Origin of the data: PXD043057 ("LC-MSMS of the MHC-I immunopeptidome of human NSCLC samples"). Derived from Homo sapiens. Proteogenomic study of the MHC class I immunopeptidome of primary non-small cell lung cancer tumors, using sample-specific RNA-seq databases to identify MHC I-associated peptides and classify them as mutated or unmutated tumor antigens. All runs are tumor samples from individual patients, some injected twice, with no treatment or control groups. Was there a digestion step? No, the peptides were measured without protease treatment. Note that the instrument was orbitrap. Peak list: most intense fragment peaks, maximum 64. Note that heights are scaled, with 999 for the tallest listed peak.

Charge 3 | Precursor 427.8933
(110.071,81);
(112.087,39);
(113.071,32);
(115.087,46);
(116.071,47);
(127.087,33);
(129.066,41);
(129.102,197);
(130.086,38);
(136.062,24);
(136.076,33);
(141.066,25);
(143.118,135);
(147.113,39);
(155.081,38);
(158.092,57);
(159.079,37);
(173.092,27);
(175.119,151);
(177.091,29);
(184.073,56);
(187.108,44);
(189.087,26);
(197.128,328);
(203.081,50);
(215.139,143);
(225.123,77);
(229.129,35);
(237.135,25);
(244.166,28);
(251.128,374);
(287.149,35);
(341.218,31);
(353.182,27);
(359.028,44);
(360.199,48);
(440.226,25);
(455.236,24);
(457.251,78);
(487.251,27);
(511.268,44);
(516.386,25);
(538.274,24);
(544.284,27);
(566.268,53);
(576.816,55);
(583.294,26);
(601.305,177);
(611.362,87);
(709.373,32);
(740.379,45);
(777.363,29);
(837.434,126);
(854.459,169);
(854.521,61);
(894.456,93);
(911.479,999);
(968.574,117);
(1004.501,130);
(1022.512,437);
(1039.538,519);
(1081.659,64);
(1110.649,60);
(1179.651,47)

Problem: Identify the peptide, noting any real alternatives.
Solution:
1) ELQGPRGSPNAR	0.99

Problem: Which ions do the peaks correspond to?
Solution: Imm-R-17 = 112.087, internal-GP-28 = 127.087, internal-GP = 155.081, y1-17 = 158.092, y1 = 175.119, a2 = 215.139, b2-18 = 225.123, y4^2+ = 229.129, b3-18 = 353.182, y3 = 360.199, y4-17 = 440.226, y4 = 457.251, y10-18^2+ = 511.268, y5 = 544.284, y11^2+ = 576.816, y6-18 = 583.294, y6 = 601.305, y7-17 = 740.379, y8-17 = 837.434, y8 = 854.459, y9-17 = 894.456, y9 = 911.479, y10-17 = 1022.512, y10 = 1039.538

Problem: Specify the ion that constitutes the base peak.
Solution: It is y9 at m/z 911.479: the last 9 residues (GPRGSPNAR), charge 1+.

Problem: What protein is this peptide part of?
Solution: Nucleolin (NCL, P19338), residues 556 to 567.